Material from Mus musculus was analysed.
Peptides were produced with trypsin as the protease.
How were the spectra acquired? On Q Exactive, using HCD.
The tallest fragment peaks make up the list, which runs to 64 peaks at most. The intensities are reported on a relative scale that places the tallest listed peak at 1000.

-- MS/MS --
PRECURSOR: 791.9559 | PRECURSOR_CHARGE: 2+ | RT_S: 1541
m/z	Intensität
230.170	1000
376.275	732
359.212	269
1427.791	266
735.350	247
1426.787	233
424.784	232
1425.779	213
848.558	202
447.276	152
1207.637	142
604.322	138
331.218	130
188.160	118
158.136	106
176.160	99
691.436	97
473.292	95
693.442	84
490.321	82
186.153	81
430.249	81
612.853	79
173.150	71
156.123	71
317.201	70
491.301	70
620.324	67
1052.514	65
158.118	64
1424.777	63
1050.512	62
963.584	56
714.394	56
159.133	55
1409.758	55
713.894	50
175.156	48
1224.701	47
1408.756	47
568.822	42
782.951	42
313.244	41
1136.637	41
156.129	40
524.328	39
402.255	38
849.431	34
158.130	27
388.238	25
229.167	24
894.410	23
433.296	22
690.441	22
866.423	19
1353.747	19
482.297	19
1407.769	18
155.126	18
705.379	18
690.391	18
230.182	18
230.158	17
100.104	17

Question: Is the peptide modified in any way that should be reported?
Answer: Yes, as follows: a TMT 6/10/11-plex tag on the N-terminus, oxidation to kynurenine on W3, a TMT 6/10/11-plex tag on K5 and a TMT 6/10/11-plex tag on K7.

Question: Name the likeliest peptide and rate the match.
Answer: (+229.16)-EAW(+3.99)DK(+229.16)DK(+229.16)
Chance of being right: 90%
Alternative assignments: none in contention

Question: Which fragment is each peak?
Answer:
tag ion 230.170
a1 331.218
b1 359.212
y1 376.275
a2 402.255
b2 430.249
y2-H2O 473.292
y4^2 482.297
y2 491.301
y5-NH3^2 568.822
b6^2 604.322
y6^2 612.853
b3 620.324
b4 735.350
parent-H2O^2 782.951
y3 848.558
y4 963.584
y5-NH3 1136.637
b6 1207.637
y6 1224.701